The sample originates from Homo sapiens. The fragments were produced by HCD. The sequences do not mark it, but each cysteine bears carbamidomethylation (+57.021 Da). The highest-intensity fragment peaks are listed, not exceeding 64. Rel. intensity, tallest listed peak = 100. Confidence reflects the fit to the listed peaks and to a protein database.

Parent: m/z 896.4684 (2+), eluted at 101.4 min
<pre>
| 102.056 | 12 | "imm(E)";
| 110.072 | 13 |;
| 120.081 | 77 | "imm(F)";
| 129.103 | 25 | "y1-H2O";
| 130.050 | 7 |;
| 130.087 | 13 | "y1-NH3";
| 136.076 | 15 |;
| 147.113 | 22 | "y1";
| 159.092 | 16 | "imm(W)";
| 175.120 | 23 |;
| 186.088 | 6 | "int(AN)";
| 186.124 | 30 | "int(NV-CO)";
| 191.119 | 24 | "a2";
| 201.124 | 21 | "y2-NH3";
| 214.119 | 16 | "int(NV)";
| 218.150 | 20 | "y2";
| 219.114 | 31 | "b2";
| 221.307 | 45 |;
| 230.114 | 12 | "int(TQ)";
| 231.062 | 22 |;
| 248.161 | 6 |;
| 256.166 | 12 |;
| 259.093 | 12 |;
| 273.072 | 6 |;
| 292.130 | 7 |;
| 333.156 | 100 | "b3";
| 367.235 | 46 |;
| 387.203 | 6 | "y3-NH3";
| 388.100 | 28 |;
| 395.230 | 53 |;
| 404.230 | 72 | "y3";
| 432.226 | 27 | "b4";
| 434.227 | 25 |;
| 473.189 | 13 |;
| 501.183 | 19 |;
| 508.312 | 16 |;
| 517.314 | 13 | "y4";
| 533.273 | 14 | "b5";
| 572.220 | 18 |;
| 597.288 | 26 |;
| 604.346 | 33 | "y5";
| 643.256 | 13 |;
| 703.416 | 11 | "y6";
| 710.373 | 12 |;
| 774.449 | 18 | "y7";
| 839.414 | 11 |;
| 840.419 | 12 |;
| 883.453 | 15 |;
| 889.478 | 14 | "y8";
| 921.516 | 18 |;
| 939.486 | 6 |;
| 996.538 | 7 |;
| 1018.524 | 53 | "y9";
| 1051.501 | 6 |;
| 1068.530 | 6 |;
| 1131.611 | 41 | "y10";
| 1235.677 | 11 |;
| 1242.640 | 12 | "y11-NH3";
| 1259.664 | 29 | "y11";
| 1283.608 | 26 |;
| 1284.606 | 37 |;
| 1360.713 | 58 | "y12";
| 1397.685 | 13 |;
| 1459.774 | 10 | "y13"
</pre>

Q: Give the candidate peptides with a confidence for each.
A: FANVTQIEDAVSLWAK - high, 99%

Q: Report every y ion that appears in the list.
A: y1, y2, y3, y4, y5, y6, y7, y8, y9, y10, y11, y12 and y13.

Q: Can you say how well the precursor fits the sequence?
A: The error is +1.1 ppm relative to the theoretical m/z of 896.4674.

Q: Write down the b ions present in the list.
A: b2, b3, b4 and b5.